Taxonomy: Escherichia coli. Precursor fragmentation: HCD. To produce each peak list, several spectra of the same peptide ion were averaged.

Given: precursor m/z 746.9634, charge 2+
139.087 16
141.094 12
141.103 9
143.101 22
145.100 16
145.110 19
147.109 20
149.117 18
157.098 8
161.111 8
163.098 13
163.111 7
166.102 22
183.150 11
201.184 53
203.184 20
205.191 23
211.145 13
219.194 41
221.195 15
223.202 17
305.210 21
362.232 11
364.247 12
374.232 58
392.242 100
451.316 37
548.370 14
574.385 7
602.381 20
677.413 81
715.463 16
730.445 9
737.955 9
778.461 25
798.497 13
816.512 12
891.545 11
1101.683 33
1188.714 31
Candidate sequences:
1. [iTRAQ8plex]-SPLLTPEK[iTRAQ8plex]	confident
Theoretical neutral mass: 1491.9122 Da
Share of listed intensity explained: 47%
Bond coverage: 5 of 7
Species: Escherichia coli
Stretches of unproven order: P2-L3, P6-E7
Fragment ions: {"int PL-CO": 183.150, "int PL": 211.145, "cleaved tag": 305.210, "a1": 364.247, "b1": 392.242, "y1": 451.316, "a3": 574.385, "b3": 602.381, "y3": 677.413, "b4": 715.463, "precursor-H2O^2": 737.955, "y4": 778.461, "b5-H2O": 798.497, "b5": 816.512, "y5": 891.545, "y7": 1101.683}